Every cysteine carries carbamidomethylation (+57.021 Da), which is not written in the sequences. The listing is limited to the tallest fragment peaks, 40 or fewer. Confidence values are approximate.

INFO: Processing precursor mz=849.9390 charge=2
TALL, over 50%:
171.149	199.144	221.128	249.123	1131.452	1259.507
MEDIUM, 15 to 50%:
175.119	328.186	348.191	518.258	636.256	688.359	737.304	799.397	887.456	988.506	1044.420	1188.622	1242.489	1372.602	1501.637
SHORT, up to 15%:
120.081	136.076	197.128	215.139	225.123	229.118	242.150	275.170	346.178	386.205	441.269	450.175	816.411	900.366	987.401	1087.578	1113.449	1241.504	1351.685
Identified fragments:
  120.08 immonium F
  136.08 immonium Y
  221.13 a2
  249.12 b2
  275.17 y2
  348.19 b3
  386.21 y3-H2O
  518.26 y4
  688.36 y6
  799.40 y7-NH3
  816.41 y7
  887.46 y8
  988.51 y9
  1087.58 y10
  1188.62 y11
  1351.69 y12
Peptide call: TFVYTVTAQGINEQK
Certainty: high
Molecular formula: C76H119N19O25; Calculated mass: 1697.8625 Da; Mass error: +0.6 ppm; Cleavages seen: 10 of 14; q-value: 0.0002; From protein: Peptidase metallopeptidase domain-containing protein (DPMN_064345, A0A9D4CDF6); Residues: 340-354; Neutral mass: 1697.863 Da; Residues the ladder does not order: T1-F2, G10-I11, N12-E13, Q14-K15

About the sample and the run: Sample source (organism): Dreissena polymorpha. Proteolytic enzyme: trypsin. Mass spectrometer used: Q Exactive HF.